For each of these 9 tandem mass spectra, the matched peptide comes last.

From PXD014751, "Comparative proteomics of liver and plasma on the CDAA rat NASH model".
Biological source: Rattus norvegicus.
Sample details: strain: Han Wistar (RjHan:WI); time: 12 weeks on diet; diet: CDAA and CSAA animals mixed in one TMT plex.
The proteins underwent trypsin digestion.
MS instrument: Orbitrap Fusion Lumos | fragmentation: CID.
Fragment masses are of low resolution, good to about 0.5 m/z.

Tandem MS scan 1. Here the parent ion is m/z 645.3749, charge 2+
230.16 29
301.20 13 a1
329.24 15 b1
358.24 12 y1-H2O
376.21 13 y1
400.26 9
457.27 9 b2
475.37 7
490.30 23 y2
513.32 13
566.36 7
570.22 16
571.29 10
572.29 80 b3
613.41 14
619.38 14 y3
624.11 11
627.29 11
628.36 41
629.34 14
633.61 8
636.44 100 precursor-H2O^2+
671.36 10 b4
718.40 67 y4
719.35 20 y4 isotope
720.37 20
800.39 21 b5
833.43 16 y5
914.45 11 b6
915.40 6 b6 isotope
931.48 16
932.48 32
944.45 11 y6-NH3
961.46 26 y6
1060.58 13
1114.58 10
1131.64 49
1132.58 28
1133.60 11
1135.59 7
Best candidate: (tmt)-VQDVENK(tmt)
Match confidence: 0.99
Alternatives: none in contention
Theoretical neutral mass: 1288.7393 Da
Mass error: -3.1 ppm
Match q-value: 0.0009

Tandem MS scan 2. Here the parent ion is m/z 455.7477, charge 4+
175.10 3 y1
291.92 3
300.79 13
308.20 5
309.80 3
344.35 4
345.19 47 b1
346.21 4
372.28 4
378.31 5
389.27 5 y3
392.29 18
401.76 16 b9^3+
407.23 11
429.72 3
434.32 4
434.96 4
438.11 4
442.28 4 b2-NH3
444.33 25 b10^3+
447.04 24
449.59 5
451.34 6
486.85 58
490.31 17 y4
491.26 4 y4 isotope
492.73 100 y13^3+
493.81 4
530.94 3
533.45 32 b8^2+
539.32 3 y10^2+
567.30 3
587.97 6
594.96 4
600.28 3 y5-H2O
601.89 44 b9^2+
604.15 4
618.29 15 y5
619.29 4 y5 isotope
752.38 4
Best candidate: (tmt)-DNRQPAPGHQTTLR
Match confidence: 0.99
Alternatives: none in contention
Theoretical neutral mass: 1818.9652 Da
Mass error: -1.9 ppm
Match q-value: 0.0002

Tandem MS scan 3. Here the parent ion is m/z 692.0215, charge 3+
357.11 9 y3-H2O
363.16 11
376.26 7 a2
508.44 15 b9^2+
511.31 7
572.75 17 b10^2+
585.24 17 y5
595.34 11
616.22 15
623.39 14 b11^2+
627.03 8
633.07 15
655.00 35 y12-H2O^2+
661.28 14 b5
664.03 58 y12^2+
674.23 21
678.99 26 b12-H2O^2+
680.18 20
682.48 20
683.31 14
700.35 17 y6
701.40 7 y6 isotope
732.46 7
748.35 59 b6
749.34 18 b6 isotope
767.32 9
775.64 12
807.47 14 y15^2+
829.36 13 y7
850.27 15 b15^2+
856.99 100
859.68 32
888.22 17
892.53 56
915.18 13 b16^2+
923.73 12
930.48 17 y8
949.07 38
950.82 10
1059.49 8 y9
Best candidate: (tmt)-SSGSLSPGLETEDPLEAR
Match confidence: 0.90
Alternatives: none in contention
Theoretical neutral mass: 2073.0429 Da
Mass error: -0.1 ppm
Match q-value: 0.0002

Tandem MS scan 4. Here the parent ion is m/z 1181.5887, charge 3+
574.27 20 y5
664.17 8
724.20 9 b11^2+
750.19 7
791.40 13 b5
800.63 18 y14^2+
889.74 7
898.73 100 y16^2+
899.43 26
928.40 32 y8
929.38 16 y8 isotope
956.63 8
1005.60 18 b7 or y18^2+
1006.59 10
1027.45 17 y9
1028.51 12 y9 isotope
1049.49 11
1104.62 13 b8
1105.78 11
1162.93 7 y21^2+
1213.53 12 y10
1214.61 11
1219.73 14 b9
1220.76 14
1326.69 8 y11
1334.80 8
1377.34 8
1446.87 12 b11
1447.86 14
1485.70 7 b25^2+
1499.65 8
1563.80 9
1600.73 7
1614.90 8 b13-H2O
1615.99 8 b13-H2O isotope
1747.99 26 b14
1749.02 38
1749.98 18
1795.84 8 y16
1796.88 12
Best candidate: (tmt)-VLSFDTLVDNISVDPVTGDLWVGC(cam)HPNGMR
Match confidence: 0.90
Alternatives: none in contention
Theoretical neutral mass: 3541.7537 Da
Mass error: -2.7 ppm
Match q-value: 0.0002

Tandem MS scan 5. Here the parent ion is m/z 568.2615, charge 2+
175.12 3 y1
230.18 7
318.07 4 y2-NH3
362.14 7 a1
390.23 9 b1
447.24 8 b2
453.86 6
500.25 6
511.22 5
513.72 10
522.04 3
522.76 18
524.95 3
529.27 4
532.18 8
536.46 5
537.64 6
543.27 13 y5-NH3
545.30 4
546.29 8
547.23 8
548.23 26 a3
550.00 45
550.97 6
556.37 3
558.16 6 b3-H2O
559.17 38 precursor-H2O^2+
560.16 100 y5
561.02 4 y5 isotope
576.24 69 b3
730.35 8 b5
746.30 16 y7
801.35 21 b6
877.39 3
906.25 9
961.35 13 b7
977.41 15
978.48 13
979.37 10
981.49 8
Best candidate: (tmt)-C(cam)GEPGAC(cam)R
Match confidence: 0.99
Alternatives: none in contention
Theoretical neutral mass: 1134.5113 Da
Mass error: -2.5 ppm
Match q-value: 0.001

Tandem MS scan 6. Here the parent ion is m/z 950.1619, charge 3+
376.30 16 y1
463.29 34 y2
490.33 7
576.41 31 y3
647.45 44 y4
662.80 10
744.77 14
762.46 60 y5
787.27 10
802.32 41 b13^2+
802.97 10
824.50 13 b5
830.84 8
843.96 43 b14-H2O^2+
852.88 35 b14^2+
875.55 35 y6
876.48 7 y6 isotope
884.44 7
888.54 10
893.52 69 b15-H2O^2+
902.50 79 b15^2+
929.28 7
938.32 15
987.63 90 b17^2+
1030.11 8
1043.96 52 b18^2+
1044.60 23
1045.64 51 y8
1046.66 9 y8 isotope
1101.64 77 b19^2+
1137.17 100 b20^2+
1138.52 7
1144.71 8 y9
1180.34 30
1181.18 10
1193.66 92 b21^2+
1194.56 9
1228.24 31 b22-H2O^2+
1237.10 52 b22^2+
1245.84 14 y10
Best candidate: (tmt)-QQNSHGGFSSTQDTVVALDALSK(tmt)
Match confidence: 0.99
Alternatives: none in contention
Theoretical neutral mass: 2847.4768 Da
Mass error: -4.6 ppm
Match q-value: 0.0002

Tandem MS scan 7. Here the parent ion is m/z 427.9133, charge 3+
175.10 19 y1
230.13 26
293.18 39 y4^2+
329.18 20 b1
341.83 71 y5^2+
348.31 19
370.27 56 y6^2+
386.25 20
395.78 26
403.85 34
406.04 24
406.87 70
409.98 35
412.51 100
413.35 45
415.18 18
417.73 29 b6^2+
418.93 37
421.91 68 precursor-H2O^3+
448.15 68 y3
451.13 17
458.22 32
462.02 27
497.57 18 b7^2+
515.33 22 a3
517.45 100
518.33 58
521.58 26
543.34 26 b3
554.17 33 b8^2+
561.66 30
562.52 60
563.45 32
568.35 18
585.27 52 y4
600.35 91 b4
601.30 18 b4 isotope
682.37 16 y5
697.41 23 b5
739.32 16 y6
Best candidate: (tmt)-VTIGPHC(cam)IR
Match confidence: 0.99
Alternatives: none in contention
Theoretical neutral mass: 1280.7226 Da
Mass error: -3.5 ppm
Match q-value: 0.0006

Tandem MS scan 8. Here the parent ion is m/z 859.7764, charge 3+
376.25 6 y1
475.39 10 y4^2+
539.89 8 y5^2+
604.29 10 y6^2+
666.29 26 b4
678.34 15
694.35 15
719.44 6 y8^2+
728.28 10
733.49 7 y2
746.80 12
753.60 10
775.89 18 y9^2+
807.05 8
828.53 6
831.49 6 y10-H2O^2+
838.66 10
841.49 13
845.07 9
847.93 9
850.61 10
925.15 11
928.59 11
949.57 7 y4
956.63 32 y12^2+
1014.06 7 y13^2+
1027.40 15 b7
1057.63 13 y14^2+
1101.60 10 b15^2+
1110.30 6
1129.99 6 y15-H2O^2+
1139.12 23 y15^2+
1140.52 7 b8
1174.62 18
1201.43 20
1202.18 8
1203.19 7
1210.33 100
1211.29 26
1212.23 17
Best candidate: (tmt)-AYSDMTELTEEESEK(tmt)K(tmt)
Match confidence: 0.99
Alternatives: none in contention
Theoretical neutral mass: 2576.3136 Da
Mass error: -2.4 ppm
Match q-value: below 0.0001

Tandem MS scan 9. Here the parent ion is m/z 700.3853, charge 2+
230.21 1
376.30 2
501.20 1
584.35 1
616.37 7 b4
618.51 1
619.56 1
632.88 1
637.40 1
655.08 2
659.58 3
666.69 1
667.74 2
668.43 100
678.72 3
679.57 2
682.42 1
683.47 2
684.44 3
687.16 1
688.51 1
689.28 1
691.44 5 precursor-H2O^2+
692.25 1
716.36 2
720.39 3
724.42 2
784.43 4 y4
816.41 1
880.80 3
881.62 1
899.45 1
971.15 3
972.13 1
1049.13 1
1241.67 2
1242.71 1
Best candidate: (tmt)-ASLDM(ox)FNK(tmt)
Match confidence: 0.90
Alternatives: none in contention
Theoretical neutral mass: 1398.7583 Da
Mass error: -1.6 ppm
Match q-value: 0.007